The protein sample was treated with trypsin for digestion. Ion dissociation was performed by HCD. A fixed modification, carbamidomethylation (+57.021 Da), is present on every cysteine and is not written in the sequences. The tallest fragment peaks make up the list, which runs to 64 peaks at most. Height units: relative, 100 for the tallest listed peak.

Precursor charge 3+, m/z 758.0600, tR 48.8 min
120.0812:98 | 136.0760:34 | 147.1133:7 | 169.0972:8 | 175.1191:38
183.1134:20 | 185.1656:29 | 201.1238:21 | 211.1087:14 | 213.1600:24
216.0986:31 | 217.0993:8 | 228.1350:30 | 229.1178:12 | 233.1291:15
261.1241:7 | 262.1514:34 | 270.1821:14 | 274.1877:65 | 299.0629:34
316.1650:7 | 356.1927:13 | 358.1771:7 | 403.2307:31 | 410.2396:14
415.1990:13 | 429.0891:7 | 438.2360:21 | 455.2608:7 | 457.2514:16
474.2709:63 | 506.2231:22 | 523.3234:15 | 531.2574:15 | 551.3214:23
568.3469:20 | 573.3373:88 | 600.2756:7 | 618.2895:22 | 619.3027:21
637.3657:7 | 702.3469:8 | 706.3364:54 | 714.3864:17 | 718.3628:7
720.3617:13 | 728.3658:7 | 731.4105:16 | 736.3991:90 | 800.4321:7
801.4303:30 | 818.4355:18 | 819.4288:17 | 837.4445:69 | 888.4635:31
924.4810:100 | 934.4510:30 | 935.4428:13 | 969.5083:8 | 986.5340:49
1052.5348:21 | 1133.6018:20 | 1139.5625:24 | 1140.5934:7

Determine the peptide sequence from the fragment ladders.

The precursor m/z of 758.0600 at charge 3+ translates to a neutral mass of 2271.158 Da.

Reading from the C-terminal end, the y series starts at water plus a proton (19.018):
y1 175.1191: +156.1013 = R
y2 274.1877: +99.0686 = V
y3 403.2307: +129.0430 = E
y4 474.2709: +71.0402 = A
y5 573.3373: +99.0664 = V
y6 736.3991: +163.0618 = Y
y7 837.4445: +101.0454 = T
y8 924.4810: +87.0365 = S
y9 1052.5348: +128.0538 = Q
y10 1139.5625: +87.0277 = S
Step from the last y ion to MH+: 1132.60 = an unread stretch

b series (read from the N-terminus; start 1.007, a proton):
b2 213.1600: +212.1527 = a gap consistent with L/I + V
b3 270.1821: +57.0221 = G
b5 455.2608: +185.0787 = a gap consistent with A + N, or G + Q
b6 568.3469: +113.0861 = L/I
b7 731.4105: +163.0636 = Y
b8 818.4355: +87.0250 = S
b10 986.5340: +168.0985 = a gap consistent with A + P
b11 1133.6018: +147.0678 = F

Reading, N- to C-terminus: {212.1527}G{185.0787}LYS{168.0985}FSQSTYVAEVR (unresolved stretches are given as masses). L = Leu or Ile.

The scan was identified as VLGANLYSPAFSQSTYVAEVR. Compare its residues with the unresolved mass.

Gap 212.1527 -> VL (212.152)
Gap 185.0787 -> AN (185.080)
Gap 168.0985 -> PA (168.090)
The peptide's calculated mass is 2271.154 Da.

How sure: firm
Identified fragments: {"y1": 175.1191, "y2": 274.1877, "y3": 403.2307, "y4": 474.2709, "y5": 573.3373, "y6": 736.3991, "y7": 837.4445, "y8": 924.4810, "y9": 1052.5348, "y10": 1139.5625, "b2": 213.1600, "b3": 270.1821, "b5": 455.2608, "b6": 568.3469, "b7": 731.4105, "b8": 818.4355, "b10": 986.5340, "b11": 1133.6018, "b5-NH3": 438.2360, "b6-NH3": 551.3214, "b7-NH3": 714.3864, "b8-H2O": 800.4321, "b10-NH3": 969.5083, "a2": 185.1656, "internal PA": 169.0972, "internal EV-CO": 201.1238, "internal EV-H2O": 211.1087, "internal SQ": 216.0986, "internal NL": 228.1350, "internal EV": 229.1178, "internal PAF": 316.1650, "internal LGAN": 356.1927, "internal PAFSQ": 531.2574, "internal PAFSQS": 618.2895, "imm F": 120.0812, "imm Y": 136.0760, "internal SQ M+1": 217.0993}